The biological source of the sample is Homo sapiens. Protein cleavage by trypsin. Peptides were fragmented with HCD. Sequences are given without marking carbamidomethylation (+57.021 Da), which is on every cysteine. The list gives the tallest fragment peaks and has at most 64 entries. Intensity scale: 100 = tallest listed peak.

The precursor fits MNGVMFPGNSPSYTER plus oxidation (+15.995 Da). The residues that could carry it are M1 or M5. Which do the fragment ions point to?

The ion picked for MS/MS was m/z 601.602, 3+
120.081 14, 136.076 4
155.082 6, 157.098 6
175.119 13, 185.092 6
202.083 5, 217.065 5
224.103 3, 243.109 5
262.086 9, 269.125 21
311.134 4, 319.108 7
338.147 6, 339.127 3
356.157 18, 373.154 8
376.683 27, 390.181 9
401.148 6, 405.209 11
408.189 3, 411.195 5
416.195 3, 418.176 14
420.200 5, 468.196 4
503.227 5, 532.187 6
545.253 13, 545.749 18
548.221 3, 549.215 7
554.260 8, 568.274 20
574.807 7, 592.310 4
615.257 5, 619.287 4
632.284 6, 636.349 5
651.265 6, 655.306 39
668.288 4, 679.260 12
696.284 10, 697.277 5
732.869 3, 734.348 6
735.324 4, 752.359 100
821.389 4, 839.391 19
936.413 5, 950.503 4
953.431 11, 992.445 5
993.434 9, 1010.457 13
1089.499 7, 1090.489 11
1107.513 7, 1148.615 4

Fits M1, not M5: b2 at 262.086, b3 at 319.108 and b4 at 418.176. M1 is the site: M(+15.99)NGVMFPGNSPSYTER.

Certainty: confident
Identified fragments:
mz,ion
175.119,y1
405.209,y3
568.274,y4
655.306,y5
752.359,y6
376.683,y6^2
839.391,y7
420.200,y7^2
953.431,y8
1010.457,y9
1107.513,y10
554.260,y10^2
262.086,b2
319.108,b3
418.176,b4
549.215,b5
696.284,b6
734.348,y6-H2O
821.389,y7-H2O
411.195,y7-H2O^2
936.413,y8-NH3
992.445,y9-H2O
993.434,y9-NH3
1089.499,y10-H2O
1090.489,y10-NH3
545.253,y10-H2O^2
545.749,y10-NH3^2
401.148,b4-NH3
532.187,b5-NH3
632.284,b6-CH4SO
679.260,b6-NH3
390.181,a4
668.288,a6
155.082,int PG
157.098,int GV
185.092,int SP
202.083,int NS
269.125,int PGN
356.157,int PGNS
416.195,int FPGN
120.081,immonium F
136.076,immonium Y